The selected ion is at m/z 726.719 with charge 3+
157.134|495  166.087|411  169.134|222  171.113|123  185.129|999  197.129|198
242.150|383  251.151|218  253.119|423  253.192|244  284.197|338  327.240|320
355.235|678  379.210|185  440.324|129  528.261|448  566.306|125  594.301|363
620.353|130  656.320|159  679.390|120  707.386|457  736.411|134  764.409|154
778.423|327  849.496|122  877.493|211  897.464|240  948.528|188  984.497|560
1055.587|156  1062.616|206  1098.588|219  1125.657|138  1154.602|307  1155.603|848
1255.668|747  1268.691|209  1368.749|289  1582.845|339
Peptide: LKEAREQTVAELVDFPVSF
Estimated confidence: probable, 90%
PTMs: none
Explained intensity: 19%
Cleavages seen: 6 of 18
From protein: Vitellogenin-5 (vit-5, P06125)
Taxon: Caenorhabditis elegans
Measured neutral mass: 2177.135 Da
Order taken from the database: L1-V9, A10-E11, V13-D14, F15-V17
Ions assigned:
| m/z | ion |
|---|---|
| 1255.67 | b11 |
| 253.12 | y2 |
| 166.09 | y1 |
| 1582.85 | b14 |
| 1368.75 | b12 |
| 1055.59 | b9 |

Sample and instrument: The sample originates from Caenorhabditis elegans. Experimental condition: strain: syp-4::ha(ie29); gfp::cosa-1(meIs8); genotype: HA-tagged SYP-4, GFP-tagged COSA-1; material: meiotic nuclei from germline; time: young adult (48 hours after L1); medium: peptone-enriched nematode growth medium with E. coli OP50; treatment: bait: anti-HA antibody (SYP-4::HA); extract: anti-HA immunoprecipitation, in-gel digestion. Protease used: chymotrypsin.